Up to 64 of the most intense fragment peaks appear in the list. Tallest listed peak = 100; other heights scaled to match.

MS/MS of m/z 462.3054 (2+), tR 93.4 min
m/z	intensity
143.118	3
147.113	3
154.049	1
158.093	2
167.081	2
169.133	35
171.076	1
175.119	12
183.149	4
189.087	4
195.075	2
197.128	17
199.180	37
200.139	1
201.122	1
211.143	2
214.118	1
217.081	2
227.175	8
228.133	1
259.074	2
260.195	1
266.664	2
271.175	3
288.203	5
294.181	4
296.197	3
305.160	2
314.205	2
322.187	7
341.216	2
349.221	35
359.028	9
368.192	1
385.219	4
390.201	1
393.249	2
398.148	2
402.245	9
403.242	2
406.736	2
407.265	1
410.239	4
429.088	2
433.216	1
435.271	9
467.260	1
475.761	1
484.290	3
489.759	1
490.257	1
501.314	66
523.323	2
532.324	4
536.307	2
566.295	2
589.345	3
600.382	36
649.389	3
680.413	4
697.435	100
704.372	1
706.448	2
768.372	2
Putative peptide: IIPVVNLR
Estimated confidence: confident
Chemical formula: C43H78N12O10
Precursor error: -0.2 ppm
Matched intensity: 80%
Observed mass: 922.596 Da
Fragment annotation:
158.093  y1-NH3
169.133  PV-CO internal
175.119  y1
183.149  IP-CO internal
197.128  PV internal
199.180  a2
200.139  NL-CO internal
211.143  IP internal
214.118  VN internal
227.175  b2
228.133  NL internal
271.175  y2-NH3
288.203  y2
296.197  PVV internal
349.221  y6²⁺
385.219  y3-NH3
402.245  y3
410.239  PVVN internal
484.290  y4-NH3
501.314  y4
523.323  PVVNL internal
600.382  y5
680.413  y6-NH3
697.435  y6

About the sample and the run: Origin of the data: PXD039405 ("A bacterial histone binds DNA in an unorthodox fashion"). The study tests whether the histone-fold protein Bd0055 is an abundant chromatin component in the predatory bacterium Bdellovibrio bacteriovorus. Label-free proteomics was done on whole cell extracts of attack-phase cells and on sucrose-gradient fractions (soluble top fraction versus nucleoid fraction) to measure protein abundance and nucleoid enrichment. This deposit holds whole cell extract runs and top-fraction runs, each in duplicate. Digestion: trypsin. Precursor fragmentation: HCD.